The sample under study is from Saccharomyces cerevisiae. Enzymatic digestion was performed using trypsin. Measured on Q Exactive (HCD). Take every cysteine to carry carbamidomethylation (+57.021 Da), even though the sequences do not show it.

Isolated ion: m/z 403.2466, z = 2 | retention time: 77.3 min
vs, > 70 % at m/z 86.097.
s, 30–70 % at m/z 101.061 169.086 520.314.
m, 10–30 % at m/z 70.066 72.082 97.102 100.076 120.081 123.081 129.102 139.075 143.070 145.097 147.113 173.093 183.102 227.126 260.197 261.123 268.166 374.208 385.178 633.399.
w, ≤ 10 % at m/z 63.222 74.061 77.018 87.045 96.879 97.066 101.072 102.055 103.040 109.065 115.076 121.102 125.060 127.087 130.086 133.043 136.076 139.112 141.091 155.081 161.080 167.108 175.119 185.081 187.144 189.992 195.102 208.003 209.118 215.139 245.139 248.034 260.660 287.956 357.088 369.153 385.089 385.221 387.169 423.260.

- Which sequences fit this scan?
  ATLPYIK (confident)

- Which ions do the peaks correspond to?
  y1 147.11
y2 260.20
y3 423.26
y4 520.31
y4^2 260.66
y5 633.40
b2 173.09
y1-18 129.10
y1-17 130.09
b2-18 155.08
b3-18 268.17
a2 145.10
internal LPY 374.21
imm. P 70.07
imm. T 74.06
imm. L/I 86.10
imm. Y 136.08